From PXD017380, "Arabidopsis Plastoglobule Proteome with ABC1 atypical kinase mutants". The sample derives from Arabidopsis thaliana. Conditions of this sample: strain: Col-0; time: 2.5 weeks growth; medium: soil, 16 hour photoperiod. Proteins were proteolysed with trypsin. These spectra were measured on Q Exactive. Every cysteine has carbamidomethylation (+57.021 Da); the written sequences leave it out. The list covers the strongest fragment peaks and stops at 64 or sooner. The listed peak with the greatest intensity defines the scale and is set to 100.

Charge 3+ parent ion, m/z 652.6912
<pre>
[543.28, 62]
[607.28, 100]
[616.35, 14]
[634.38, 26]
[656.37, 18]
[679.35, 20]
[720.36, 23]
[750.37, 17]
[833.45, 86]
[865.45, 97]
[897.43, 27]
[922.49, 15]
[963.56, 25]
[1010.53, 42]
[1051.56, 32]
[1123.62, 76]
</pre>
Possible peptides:
  LILEDALHAFLLPSM(+15.99)EK: 0.90
Chemical formula: C90H146N20O26S | Monoisotopic mass: 1955.0438 Da | Matched intensity: 70% | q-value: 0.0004 | Residues the ladder does not order: L3-H8, A9-F10, P13-K17
Marked peaks: y5-CH4SO (543.28) | y5 (607.28) | y6 (720.36) | y7 (833.45) | y15++ (865.45) | y9 (1051.56) | b10 (1123.62)